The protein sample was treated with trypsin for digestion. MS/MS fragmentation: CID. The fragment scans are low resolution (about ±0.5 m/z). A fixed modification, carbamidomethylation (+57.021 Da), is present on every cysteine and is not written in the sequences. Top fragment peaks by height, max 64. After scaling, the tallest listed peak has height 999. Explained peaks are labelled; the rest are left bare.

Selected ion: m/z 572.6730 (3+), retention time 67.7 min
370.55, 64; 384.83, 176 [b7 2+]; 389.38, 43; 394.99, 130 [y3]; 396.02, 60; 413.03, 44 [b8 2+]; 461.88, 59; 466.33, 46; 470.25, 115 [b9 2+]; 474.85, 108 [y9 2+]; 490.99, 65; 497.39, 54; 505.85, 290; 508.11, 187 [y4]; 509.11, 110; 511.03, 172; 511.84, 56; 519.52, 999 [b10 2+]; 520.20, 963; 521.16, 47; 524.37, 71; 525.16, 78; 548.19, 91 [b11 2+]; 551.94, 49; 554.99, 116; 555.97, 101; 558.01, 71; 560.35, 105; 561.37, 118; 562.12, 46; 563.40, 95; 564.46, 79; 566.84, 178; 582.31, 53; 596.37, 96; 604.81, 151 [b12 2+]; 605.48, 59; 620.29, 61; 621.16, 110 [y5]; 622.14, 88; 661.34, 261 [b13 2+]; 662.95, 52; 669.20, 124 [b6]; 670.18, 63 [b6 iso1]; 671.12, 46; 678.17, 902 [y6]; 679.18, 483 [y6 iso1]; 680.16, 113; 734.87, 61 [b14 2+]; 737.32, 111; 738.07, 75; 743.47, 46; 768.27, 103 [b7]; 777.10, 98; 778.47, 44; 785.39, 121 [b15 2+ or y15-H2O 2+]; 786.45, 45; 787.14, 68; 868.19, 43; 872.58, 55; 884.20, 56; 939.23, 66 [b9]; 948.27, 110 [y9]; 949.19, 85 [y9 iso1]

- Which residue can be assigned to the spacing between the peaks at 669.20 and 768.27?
  Gap: 99.07 | Match: valine (V) | Residue mass: 99.07

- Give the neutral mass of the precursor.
  Take the m/z, subtract 1.00728, multiply what remains by 3, and you get 1714.997 Da.

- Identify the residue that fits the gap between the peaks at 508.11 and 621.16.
  Gap of 113.05 observed, consistent with residue mass 113.08 for leucine or isoleucine (L/I).

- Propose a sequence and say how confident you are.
  KLADQLVGNVGLIFTK 0.99